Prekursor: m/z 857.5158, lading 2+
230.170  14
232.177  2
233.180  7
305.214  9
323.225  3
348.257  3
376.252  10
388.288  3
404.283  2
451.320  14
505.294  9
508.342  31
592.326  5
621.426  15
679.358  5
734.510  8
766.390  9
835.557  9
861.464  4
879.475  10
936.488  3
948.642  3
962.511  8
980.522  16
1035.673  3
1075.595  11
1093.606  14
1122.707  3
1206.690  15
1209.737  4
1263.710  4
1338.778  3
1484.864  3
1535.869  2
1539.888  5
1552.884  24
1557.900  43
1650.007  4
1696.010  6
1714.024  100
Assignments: y(1) +K[+304.2071] at 451.320; y(2) +G at 508.342; y(3) +I at 621.426; y(4) +L at 734.510; y(5) +T at 835.557; y(6) +L at 948.642; y(7) +S at 1035.673; y(8) +S at 1122.707; y(9) +S at 1209.737; y(10) +E at 1338.778; b(1) +[+304.2071]-A at 376.252; b(2) +E at 505.294; b(3) +S at 592.326; b(4) +S at 679.358; b(5) +S at 766.390; b(6) +L at 879.475; b(7) +T at 980.522; b(8) +L at 1093.606; b(9) +I at 1206.690; b(10) +G at 1263.710; b(6)-H2O at 861.464; b(7)-H2O at 962.511; b(8)-H2O at 1075.595; a(1) at 348.257; parent at 1714.024; cleaved tag at 305.214
Suggested sequence: [+304.2071]-AESSSLTLIGK[+304.2071]
Posterior probability: 0.99
Theoretical neutral mass: 1713.0169 Da
Source protein: Vesicle-fusing ATPase (NSF, A0A9F2NPE0)

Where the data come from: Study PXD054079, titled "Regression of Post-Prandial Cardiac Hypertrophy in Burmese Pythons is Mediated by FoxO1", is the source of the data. The sample was prepared from Python bivittatus. Sample conditions: material: heart ventricle tissue; mixed: pooled feeding timepoints (TMT multiplex). Digestion protease: trypsin. Data acquired on Q Exactive HF-X. Fragment peaks have been charge-reduced to 1+ wherever their charge could be determined.